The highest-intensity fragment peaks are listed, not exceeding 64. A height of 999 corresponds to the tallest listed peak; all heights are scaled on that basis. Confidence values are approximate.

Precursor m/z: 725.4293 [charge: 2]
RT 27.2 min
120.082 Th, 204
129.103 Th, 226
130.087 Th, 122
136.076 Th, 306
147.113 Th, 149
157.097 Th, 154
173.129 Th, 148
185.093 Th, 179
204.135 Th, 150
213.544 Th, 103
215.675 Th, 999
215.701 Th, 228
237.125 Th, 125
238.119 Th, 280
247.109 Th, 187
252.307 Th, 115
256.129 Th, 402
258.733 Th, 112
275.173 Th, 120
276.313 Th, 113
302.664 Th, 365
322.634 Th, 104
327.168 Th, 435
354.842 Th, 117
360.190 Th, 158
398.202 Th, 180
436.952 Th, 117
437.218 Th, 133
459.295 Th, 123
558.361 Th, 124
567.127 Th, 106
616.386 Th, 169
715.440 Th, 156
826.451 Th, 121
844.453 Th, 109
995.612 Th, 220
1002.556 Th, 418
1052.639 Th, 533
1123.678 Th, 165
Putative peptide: PSAAAGPVAVAVALAGK
Reliability: 0.99
Not ruled out: -
PTMs: none | Share of listed intensity explained: 45% | Species: Brachypodium distachyon | Precursor neutral mass: 1448.844 Da | Stretches of unproven order: P1-S2, P7-A11, A13-L14
Peaks accounted for: 1052.639 y_12, 327.168 b_4, 256.129 b_3, 238.119 b_3-H2O, 129.103 y_1-H2O, 995.612 y_11, 398.202 b_5, 185.093 b_2, 1123.678 y_13, 157.097 a_2, 204.135 y_2, 147.113 y_1, 437.218 b_6-H2O, 558.361 y_6, 459.295 y_5, 130.087 y_1-NH3, 275.173 y_3

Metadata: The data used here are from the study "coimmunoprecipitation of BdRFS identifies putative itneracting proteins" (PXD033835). The sample was taken from Brachypodium distachyon. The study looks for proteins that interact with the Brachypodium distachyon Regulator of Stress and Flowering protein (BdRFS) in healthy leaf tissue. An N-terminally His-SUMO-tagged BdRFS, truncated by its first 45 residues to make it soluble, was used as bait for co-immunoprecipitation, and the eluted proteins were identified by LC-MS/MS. Co-IP eluates run briefly on 12.5% SDS-PAGE, excised as single band, reduced, alkylated, in-gel trypsin digested; nanoLC on C18 PepMap 25 cm, 30 min gradient; Q Exactive HF-X top-15 DDA with HCD. Recorded for this sample: material: leaf; health: healthy; extract: co-immunoprecipitation eluate, in-gel trypsin digest. enzyme=trypsin. Fragment ions were generated by HCD.